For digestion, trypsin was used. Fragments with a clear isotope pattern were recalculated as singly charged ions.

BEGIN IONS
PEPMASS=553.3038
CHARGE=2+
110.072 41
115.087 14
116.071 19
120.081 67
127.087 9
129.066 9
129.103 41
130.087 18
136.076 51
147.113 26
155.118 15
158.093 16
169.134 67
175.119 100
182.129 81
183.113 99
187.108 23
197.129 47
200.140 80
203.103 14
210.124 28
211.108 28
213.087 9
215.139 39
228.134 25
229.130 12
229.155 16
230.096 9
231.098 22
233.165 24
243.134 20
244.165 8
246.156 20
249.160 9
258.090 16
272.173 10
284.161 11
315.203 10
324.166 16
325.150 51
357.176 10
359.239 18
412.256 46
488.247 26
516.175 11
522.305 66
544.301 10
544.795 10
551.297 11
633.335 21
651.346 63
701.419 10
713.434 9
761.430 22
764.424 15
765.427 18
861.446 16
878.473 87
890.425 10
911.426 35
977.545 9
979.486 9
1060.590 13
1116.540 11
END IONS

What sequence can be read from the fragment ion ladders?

The precursor's neutral mass is 1104.593 Da, given m/z 553.3038 and charge 2+.

Start at 19.018 (water plus a proton) and follow the y series from the C-terminus:
y1 175.119: +156.101 = R
y2 246.156: +71.037 = A
y3 359.239: +113.083 = L/I
y4 522.305: +163.066 = Y
y5 651.346: +129.041 = E
y6 764.424: +113.078 = L/I
y7 878.473: +114.049 = N
y8 977.545: +99.072 = V
From the last y ion to the whole peptide (MH+): 128.06 = Q

With a calculated mass of 1104.593 Da, QVNLEYLAR is the matched peptide. Telling L from I takes more than these masses.

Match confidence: 0.99
Assignments: 175.119 -> y1, 246.156 -> y2, 359.239 -> y3, 522.305 -> y4, 651.346 -> y5, 764.424 -> y6, 878.473 -> y7, 977.545 -> y8, 228.134 -> b2, 158.093 -> y1-17, 229.130 -> y2-17, 633.335 -> y5-18, 861.446 -> y7-17, 210.124 -> b2-18, 211.108 -> b2-17, 324.166 -> b3-18, 325.150 -> b3-17, 200.140 -> a2, 544.301 -> precursor-18(2+), 544.795 -> precursor-17(2+), 215.139 -> internal-LE-28, 243.134 -> internal-LE, 357.176 -> internal-NLE, 136.076 -> Y immonium